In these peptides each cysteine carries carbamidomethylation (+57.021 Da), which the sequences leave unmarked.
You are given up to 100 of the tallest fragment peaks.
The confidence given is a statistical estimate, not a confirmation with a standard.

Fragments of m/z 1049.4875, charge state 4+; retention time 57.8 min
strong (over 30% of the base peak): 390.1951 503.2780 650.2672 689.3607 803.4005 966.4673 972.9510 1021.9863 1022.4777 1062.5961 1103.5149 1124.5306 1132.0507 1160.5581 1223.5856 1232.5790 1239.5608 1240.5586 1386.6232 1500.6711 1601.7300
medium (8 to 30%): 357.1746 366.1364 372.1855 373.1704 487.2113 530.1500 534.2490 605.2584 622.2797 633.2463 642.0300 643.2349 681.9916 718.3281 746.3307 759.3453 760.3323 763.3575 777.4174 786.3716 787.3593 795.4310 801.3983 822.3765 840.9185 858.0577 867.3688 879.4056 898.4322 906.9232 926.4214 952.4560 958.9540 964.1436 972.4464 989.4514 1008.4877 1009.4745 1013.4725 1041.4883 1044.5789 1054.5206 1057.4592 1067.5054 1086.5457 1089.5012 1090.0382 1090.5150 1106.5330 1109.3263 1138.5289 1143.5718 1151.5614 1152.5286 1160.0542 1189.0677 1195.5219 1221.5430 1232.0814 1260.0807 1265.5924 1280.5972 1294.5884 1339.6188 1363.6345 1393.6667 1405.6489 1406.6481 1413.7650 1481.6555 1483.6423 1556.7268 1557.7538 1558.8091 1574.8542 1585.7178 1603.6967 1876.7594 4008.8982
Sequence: YSGDNIIYKPPGHSAPDMVYLGSMTNFDGTYNWIQDK
Estimated probability: 99%
Chemical formula: C189H272N46O59S2 | Protein: Endoplasmic reticulum resident protein 44 (ERP44, A0A8C0P2G7) | Organism: Canis lupus | Observed mass: 4193.921 Da | Stretches of unproven order: Y1-I6, P11-D17, G22-S23, Q35-K37
Identified fragments: 357.17 (int(IQD)), 372.19 (y3-H2O+), 373.17 (y3-NH3+), 390.20 (y3+), 503.28 (y4+), 622.28 (a6+), 633.25 (b6-NH3+), 650.27 (b6+), 689.36 (y5+), 746.33 (b7-NH3+), 763.36 (b7+), 786.37 (y6-NH3+), 803.40 (y6+), 898.43 (a8+), 906.92 (b17++), 926.42 (b8+), 966.47 (y7+), 972.45 (b18++), 972.95 (b18++ iso1), 1013.47 (b19-NH3++), 1021.99 (b19++), 1054.52 (b9+), 1067.51 (y8+), 1090.52 (y29+++), 1103.51 (b20++), 1106.53 (y9-H2O+), 1124.53 (y9+), 1151.56 (b10+), 1160.05 (b21++), 1160.56 (b21++ iso1), 1221.54 (y10-H2O+), 1223.59 (b23-NH3++), 1232.08 (b23++), 1232.58 (b23++ iso1), 1239.56 (y10+), 1240.56 (y21-H2O++), 1339.62 (b25-NH3++), 1386.62 (y11+), 1483.64 (y12-NH3+), 1500.67 (y12+), 1601.73 (y13+)

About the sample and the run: The sample originates from Canis lupus lupus. The sample: material: periodontal ligament stem cells. Digestion of the proteins employed trypsin. Instrument used: Q Exactive.